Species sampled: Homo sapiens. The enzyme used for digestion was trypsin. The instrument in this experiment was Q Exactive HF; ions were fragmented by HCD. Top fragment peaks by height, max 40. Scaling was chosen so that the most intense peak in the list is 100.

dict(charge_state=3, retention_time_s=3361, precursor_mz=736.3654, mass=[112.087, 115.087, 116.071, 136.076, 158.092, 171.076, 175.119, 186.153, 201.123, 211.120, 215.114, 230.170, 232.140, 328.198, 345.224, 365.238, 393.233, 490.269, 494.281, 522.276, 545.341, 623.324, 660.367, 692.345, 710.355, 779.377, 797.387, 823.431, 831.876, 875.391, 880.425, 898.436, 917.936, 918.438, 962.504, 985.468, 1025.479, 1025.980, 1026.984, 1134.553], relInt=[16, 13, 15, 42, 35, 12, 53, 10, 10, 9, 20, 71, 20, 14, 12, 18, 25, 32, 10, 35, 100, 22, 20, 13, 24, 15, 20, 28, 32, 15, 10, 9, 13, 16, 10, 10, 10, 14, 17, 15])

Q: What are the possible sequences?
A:
#1 [+229.1629]-YETSSTSAGDRYDSLLGR | very high, 99%

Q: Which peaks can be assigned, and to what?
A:
- y_1, 175.119
- y_2, 232.140
- y_3, 345.224
- y_5, 545.341
- y_6, 660.367
- y_7, 823.431
- y_8(2+), 490.269
- b_1, 393.233
- b_2, 522.276
- b_3, 623.324
- b_4, 710.355
- b_5, 797.387
- b_6, 898.436
- b_7, 985.468
- b_13(2+), 831.876
- b_14(2+), 875.391
- y_1-NH3, 158.092
- y_2-NH3, 215.114
- y_3-NH3, 328.198
- y_8-NH3, 962.504
- y_10-NH3, 1134.553
- b_4-H2O, 692.345
- b_5-H2O, 779.377
- b_6-H2O, 880.425
- a_1, 365.238
- a_2, 494.281
- int. SL, 201.123
- immonium R-NH3, 112.087
- immonium Y, 136.076
- cleaved tag, 230.170